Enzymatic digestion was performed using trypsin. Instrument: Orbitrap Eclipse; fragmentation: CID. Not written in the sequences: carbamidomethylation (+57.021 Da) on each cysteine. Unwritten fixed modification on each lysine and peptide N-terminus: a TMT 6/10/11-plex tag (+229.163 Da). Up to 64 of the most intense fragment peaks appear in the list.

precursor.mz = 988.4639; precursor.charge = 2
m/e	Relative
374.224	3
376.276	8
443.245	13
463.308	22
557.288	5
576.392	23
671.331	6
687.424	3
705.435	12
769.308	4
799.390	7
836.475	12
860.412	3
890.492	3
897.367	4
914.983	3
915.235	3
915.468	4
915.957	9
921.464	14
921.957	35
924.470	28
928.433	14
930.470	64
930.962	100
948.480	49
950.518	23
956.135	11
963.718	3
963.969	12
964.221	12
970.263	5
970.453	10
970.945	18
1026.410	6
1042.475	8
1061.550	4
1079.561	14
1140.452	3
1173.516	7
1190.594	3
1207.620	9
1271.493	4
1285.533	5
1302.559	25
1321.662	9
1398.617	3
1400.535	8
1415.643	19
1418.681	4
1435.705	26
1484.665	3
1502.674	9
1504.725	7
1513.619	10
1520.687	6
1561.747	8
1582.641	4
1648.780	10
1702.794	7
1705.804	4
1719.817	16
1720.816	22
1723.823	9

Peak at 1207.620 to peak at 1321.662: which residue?
The difference is 114.042, which corresponds to asparagine (N), residue mass 114.043.

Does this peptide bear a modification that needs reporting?
Yes. The peptide carries the following: phosphorylation on S3.

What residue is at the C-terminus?
Lysine [K].

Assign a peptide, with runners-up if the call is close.
#1 SGS[Phospho]NNQENMEISK - confident

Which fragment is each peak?
b2	374.224
y1	376.276
b3-98	443.245
y2	463.308
b4-98	557.288
y3	576.392
b5-98	671.331
y4-18	687.424
y4	705.435
b5	769.308
b6-98	799.390
y5	836.475
b6	897.367
b7-98	928.433
y6	950.518
b7	1026.410
b8-98	1042.475
y7-18	1061.550
y7	1079.561
b8	1140.452
b9-98	1173.516
y8-17	1190.594
y8	1207.620
b9	1271.493
b10-98	1302.559
y9	1321.662
b10	1400.535
b11-98	1415.643
y10-17	1418.681
y10	1435.705
b12-98	1502.674
y11-98	1504.725
b11	1513.619
y12-98	1561.747
b12-18	1582.641

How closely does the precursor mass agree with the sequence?
Referenced to the computed m/z of 988.4635, the error is +0.4 ppm.

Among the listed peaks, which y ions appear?
y1, y2, y3, y4, y5, y6, y7, y8, y9 and y10.